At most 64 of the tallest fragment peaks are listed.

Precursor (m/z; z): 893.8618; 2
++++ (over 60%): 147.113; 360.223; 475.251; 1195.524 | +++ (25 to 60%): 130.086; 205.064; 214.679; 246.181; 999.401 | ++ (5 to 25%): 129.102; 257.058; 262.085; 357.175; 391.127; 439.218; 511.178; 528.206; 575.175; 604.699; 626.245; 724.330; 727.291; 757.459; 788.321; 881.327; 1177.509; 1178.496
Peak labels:
- 147.11: y1
- 246.18: y2
- 360.22: y3
- 475.25: y4
- 626.25: y5
- 727.29: y6
- 999.40: y9
- 1195.52: y11
- 205.06: b2
- 262.09: b3
- 391.13: b4
- 788.32: b8
- 129.10: y1-H2O
- 130.09: y1-NH3
- 881.33: y8-NH3
- 1177.51: y11-H2O
- 1178.50: y11-NH3
- 528.21: b6-CH4SO
- 575.18: b6-NH3
- 724.33: b8-CH4SO
Best match: GM(ox)GESNPVTGNTC(triox)DNVK, 0.90
Modifications: oxidation on M2 and trioxidation on C13
Formula: C67H111N21O32S2
Calculated monoisotopic mass: 1785.7145 Da
Share of listed intensity explained: 83%
Bond coverage: 11 of 16
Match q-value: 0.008
Residues whose order the peaks leave open: G1-M2, S5-N6, P7-V8, T9-N11

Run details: Proteins were cut into peptides with trypsin. Which instrument? Q Exactive HF.